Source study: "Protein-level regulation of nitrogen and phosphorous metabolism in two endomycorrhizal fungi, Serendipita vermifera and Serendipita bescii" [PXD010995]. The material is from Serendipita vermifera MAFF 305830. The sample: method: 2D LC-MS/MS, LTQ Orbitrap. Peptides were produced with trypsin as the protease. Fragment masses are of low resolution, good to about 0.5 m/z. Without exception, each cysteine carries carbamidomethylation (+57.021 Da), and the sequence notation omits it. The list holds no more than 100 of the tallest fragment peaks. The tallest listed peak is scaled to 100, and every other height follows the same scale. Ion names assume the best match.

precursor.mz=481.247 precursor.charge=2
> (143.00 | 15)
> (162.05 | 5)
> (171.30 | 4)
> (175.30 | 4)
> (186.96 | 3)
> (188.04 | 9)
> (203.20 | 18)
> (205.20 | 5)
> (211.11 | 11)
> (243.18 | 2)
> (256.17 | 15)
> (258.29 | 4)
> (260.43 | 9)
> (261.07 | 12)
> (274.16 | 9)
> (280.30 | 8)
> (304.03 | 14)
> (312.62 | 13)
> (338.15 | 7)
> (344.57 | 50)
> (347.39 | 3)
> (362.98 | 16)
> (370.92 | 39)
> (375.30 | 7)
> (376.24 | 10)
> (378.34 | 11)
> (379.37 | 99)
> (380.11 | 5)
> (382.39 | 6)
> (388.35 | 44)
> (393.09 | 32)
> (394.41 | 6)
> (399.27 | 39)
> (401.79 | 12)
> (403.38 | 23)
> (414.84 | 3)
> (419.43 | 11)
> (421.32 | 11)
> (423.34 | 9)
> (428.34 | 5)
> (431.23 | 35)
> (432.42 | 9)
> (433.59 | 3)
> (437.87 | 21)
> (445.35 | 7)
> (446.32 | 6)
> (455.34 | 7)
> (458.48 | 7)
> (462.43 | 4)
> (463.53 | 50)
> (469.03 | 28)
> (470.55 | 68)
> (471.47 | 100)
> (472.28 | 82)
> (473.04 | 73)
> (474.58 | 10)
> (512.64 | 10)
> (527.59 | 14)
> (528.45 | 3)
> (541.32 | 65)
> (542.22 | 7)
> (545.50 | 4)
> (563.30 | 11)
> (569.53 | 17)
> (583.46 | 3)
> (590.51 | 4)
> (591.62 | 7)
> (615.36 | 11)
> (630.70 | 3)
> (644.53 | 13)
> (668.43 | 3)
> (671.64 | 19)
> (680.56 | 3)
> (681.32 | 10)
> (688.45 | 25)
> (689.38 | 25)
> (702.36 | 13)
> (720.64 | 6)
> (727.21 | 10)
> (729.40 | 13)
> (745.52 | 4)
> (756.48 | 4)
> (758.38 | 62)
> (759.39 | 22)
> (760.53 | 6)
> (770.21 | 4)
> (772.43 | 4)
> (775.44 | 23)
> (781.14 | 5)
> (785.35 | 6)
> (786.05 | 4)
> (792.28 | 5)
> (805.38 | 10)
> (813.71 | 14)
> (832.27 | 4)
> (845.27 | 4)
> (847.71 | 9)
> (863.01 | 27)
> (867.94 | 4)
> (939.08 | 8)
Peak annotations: 175.30 (y1 +R); 399.27 (y3 +SH); 541.32 (y5 +AA); 688.45 (y6 +F); 775.44 (y7 +S); 388.35 (y7++); 274.16 (b3 +VSS); 421.32 (b4 +F); 563.30 (b6 +AA); 256.17 (b3-H2O); 542.22 (y5 isotope)
Best hit: VSSFAASHR
ID confidence: 99%
Mods: none
Calculated monoisotopic mass: 960.4777 Da
Matched intensity: 15%
Cleavages seen: 5 of 8
Protein match: Carbohydrate esterase family 16 protein (M408DRAFT_325319, A0A0C3BNV8)
Protein positions: 224-232
Organism: Serendipita vermifera